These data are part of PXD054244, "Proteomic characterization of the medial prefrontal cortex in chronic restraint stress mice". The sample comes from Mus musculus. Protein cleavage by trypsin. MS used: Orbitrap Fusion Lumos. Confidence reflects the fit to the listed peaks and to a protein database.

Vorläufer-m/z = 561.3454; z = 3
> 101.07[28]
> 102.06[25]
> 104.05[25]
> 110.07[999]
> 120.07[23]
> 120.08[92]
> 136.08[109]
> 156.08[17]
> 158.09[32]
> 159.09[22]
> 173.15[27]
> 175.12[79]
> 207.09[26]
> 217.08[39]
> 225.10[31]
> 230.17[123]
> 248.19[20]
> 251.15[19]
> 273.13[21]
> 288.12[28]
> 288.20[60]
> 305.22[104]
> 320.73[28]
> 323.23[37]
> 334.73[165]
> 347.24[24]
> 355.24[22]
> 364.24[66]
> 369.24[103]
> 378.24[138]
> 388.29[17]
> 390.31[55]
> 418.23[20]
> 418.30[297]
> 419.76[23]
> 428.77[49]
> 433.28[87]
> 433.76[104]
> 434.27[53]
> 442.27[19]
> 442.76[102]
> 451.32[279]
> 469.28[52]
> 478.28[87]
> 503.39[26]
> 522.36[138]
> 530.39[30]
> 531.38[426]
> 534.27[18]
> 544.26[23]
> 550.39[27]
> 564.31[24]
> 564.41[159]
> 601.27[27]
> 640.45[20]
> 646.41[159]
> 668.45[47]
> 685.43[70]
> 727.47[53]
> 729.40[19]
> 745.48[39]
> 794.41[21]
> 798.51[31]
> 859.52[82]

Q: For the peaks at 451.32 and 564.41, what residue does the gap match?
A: It works out to 113.09, which fits leucine or isoleucine (L/I) (residue mass 113.08).

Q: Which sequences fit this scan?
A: {"(tmtpro)-LLHSEAYLK(tmtpro)": "99%"}

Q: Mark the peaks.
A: H immonium (110.07), b2+ (531.38), b1+ (418.30), y1+ (451.32), b3++ (334.73), y2+ (564.41), b4++ (378.24), Y immonium (136.08), whole tag (305.22), b5-H2O++ (433.76), b4-H2O++ (369.24), b5++ (442.76), b6++ (478.28), y3++ (364.24), a1+ (390.31), y3+ (727.47), b6-H2O++ (469.28), b3+ (668.45), internal SE (217.08), internal HS (225.10), y4+ (798.51), internal SEA (288.12), internal HS-H2O (207.09), a2+ (503.39), E immonium (102.06), a3+ (640.45), internal LH (251.15)

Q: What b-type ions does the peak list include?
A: b1, b2, b3, b4, b5 and b6.

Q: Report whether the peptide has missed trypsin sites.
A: No, none.

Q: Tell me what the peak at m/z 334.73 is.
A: It is b3++ at m/z 334.73: the first 3 residues (LLH), charge 2+.

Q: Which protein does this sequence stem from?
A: Protein polybromo-1 (Pbrm1, Q8BSQ9), residues 1549 to 1557.